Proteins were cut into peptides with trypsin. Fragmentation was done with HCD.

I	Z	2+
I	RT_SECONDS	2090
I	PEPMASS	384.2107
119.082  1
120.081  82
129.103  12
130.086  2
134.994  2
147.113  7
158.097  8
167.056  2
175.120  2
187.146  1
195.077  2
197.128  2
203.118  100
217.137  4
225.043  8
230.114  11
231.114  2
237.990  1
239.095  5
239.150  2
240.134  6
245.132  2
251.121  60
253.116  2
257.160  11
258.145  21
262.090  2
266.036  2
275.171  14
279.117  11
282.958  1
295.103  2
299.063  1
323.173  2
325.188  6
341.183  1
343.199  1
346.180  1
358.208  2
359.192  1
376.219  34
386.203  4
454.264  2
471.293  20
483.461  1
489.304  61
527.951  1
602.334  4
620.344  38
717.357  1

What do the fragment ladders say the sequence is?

The neutral mass calculated from the precursor m/z 384.2107 and charge 2+ is 766.407 Da.

Beginning at water plus a proton (19.018), read the y ions from the C-terminus:
y1 147.113: +128.095 = K
y2 275.171: +128.058 = Q
y3 376.219: +101.048 = T
y4 489.304: +113.085 = L/I
y5 620.344: +131.040 = M
Whole peptide (MH+) minus the last y ion: 147.07 = F

Matched to FMLTQK, 766.405 Da calc. The steps do not tell L from I, so the letters chosen there are not shown by the ladders.

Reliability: near certain, 99%
Fragment assignments:
120.081  immonium F
489.304  y4+
251.121  a2+
620.344  y5+
376.219  y3+
258.145  y2-NH3+
471.293  y4-H2O+
275.171  y2+
129.103  y1-H2O+
279.117  b2+
257.160  y2-H2O+
230.114  int TQ
147.113  y1+
325.188  int LTQ-H2O
602.334  y5-H2O+
217.137  int ML-CO
130.086  y1-NH3+
245.132  int ML
358.208  y3-H2O+
359.192  y3-NH3+
346.180  int MLT
343.199  int LTQ